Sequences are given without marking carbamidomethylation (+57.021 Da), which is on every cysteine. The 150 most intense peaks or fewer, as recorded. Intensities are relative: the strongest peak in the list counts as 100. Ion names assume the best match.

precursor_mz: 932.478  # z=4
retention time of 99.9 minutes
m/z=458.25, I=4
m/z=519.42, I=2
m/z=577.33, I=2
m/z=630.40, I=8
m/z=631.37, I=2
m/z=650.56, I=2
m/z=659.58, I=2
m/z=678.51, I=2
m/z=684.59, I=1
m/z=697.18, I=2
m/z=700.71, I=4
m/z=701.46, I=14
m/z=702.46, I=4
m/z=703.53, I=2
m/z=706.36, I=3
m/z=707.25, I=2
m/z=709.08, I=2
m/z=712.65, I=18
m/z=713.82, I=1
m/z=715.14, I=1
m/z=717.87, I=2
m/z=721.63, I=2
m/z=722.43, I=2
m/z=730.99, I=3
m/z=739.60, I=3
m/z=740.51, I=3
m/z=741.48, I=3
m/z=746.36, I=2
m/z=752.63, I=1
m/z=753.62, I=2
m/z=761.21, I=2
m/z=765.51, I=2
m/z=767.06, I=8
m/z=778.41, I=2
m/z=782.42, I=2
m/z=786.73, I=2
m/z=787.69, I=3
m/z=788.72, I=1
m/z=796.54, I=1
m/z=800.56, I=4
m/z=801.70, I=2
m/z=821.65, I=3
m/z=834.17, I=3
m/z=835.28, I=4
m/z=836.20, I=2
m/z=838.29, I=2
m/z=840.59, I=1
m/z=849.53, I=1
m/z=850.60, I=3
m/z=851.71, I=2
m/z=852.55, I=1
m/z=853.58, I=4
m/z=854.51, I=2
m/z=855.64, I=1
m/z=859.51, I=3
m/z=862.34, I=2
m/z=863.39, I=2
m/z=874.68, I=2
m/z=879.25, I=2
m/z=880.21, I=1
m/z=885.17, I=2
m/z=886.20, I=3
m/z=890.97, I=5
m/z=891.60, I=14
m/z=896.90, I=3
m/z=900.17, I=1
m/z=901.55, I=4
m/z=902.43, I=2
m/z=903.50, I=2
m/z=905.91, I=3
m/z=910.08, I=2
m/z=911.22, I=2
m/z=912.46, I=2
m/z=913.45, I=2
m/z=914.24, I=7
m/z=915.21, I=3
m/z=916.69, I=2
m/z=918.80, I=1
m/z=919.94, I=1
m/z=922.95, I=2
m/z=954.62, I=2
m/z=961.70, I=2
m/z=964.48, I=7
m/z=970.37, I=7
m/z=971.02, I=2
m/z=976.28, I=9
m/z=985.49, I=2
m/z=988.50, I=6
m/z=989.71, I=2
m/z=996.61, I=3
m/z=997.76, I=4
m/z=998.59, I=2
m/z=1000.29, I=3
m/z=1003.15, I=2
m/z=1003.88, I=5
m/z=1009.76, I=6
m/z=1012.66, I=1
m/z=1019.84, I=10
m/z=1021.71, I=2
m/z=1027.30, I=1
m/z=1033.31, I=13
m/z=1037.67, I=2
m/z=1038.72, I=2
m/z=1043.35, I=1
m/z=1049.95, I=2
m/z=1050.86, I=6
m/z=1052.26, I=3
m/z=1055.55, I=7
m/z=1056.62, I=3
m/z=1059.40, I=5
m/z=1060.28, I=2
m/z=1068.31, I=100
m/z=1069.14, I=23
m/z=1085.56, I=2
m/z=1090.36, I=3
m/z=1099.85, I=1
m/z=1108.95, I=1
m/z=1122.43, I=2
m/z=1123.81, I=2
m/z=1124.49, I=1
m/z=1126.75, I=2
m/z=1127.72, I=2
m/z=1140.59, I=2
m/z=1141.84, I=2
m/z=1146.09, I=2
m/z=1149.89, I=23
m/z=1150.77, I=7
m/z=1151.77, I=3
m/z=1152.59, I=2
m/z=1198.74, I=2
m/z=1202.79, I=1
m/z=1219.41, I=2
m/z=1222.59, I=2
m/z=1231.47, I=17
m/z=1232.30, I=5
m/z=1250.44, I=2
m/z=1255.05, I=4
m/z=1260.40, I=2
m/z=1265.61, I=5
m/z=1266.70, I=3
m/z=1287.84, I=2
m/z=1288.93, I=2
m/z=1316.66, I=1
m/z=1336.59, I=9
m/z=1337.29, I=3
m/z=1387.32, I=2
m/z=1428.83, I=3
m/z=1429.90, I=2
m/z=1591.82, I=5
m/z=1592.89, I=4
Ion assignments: 458.25: y4, 630.40: y6, 701.46: y7, 800.56: y8, 901.55: y9, 988.50: y10, 976.28: y19++, 1019.84: y20++, 1068.31: y21++, 712.65: y21+++, 1149.89: y22++, 767.06: y22+++, 1231.47: y23++, 1336.59: y25++, 891.60: y25+++, 740.51: b6, 954.62: b8, 1055.55: b9, 1265.61: b11, 1591.82: b13, 1033.31: b28+++, 631.37: y6 isotope, 702.46: y7 isotope, 801.70: y8 isotope, 902.43: y9 isotope, 1056.62: b9 isotope, 1266.70: b11 isotope, 1592.89: b13 isotope
Candidate: AKETFYITTPIYYPSGN[Deamidated]LHIGHAYSTVAGDVIAR
Confidence in the match: medium, 70%
Neutral mass: 3725.883 Da

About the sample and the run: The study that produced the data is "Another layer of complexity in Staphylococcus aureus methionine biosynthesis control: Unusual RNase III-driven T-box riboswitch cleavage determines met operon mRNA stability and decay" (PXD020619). Sampled organism(s): Staphylococcus aureus subsp. aureus str. Newman. Recorded for this sample: strain: Newman; material: cells; medium: chemically defined medium without methionine; treatment: methionine addition after methionine deprivation; dose: 10 mM methionine; time: 60 min after methionine addition; method: Orbitrap Elite, label-free. Protease: trypsin. The data were collected using CID fragmentation. Fragment masses are of low resolution, good to about 0.5 m/z.